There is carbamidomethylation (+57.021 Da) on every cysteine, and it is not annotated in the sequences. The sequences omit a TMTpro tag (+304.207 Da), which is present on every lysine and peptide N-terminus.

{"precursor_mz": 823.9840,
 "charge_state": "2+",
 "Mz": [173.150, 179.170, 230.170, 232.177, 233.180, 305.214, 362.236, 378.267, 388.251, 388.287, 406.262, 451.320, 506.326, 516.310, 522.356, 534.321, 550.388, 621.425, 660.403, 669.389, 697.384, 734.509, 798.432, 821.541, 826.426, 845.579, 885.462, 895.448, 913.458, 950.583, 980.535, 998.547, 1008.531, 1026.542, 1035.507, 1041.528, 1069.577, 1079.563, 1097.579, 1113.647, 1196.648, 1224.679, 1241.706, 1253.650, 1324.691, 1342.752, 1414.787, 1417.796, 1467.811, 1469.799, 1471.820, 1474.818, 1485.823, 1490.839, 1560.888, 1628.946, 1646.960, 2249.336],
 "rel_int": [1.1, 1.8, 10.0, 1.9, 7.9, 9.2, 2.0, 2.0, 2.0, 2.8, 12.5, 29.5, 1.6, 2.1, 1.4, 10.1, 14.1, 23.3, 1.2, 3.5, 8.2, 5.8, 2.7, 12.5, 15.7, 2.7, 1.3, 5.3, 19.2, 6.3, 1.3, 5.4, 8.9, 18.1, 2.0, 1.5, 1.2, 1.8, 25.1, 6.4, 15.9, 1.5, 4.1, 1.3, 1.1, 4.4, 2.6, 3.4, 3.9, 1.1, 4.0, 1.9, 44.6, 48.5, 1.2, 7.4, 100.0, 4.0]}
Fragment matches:
* 451.32 = y1 +K
* 550.39 = y2 +V
* 621.43 = y3 +A
* 734.51 = y4 +I
* 821.54 = y5 +S
* 950.58 = y6 +E
* 1113.65 = y7 +Y
* 1241.71 = y8 +Q
* 406.26 = b1 +T
* 534.32 = b2 +Q
* 697.38 = b3 +Y
* 826.43 = b4 +E
* 913.46 = b5 +S
* 1026.54 = b6 +I
* 1097.58 = b7 +A
* 1196.65 = b8 +V
* 1224.68 = y8-NH3
* 516.31 = b2-H2O
* 895.45 = b5-H2O
* 1008.53 = b6-H2O
* 1079.56 = b7-H2O
* 378.27 = a1
* 506.33 = a2
* 669.39 = a3
* 798.43 = a4
* 885.46 = a5
* 998.55 = a6
* 1069.58 = a7
* 1646.96 = precursor
* 305.21 = cleaved tag
Possible peptides:
1) TQYESIAVK [0.99]
Elemental formula: C62[13C]14H125N13[15N]4O22
Monoisotopic mass: 1645.9536 Da
Precursor error: -0.1 ppm
Bonds covered: 8 of 8
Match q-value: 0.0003
Source protein: Peripherin (PRPH, A0A9F2QWE8)
Location: 276-284
Organism: Python bivittatus
Neutral mass: 1645.953 Da
Order not fixed by the main ion series: none

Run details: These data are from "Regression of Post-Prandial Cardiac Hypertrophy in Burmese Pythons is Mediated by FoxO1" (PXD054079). The sample derives from Python bivittatus. Sample details: material: heart ventricle tissue; mixed: pooled feeding timepoints (TMT multiplex). Protease for the digest: trypsin. The instrument used was Q Exactive HF-X. Charge deconvolution was applied to those fragments whose charge was readable.